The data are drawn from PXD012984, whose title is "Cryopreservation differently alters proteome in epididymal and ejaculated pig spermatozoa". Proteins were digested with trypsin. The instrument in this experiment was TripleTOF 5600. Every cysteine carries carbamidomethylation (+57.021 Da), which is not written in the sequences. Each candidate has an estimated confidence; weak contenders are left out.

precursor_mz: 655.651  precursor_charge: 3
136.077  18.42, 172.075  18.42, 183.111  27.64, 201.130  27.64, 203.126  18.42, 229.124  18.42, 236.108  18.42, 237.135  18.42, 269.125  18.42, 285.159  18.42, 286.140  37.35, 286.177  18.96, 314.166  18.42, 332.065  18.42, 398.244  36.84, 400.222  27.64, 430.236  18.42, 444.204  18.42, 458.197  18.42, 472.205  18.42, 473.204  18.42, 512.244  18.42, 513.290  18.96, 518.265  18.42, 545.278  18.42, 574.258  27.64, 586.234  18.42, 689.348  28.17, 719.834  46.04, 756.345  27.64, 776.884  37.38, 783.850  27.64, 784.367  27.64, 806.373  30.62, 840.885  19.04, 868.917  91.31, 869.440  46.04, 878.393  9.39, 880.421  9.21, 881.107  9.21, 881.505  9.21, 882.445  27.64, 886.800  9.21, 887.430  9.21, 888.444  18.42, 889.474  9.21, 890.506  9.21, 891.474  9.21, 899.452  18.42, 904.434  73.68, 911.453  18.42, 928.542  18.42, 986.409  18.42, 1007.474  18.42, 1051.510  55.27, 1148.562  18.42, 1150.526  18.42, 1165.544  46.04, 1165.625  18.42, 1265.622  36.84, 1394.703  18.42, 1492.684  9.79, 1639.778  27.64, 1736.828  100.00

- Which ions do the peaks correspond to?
  y5 = 689.35, y7 = 904.43, y8 = 1051.51, y10 = 1265.62, y11 = 1394.70, y13^2 = 776.88, y14 = 1639.78, y15 = 1736.83, y15^2 = 868.92, b2 = 229.12, b11 = 1148.56, y7-NH3^2 = 444.20, int(PSSAE) = 472.21

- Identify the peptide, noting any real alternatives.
  EVPSSAETLFSQHETFR (very strong)

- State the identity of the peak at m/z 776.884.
  You are looking at y13^2 at m/z 776.884, which corresponds to the last 13 residues (SAETLFSQHETFR), charge 2+.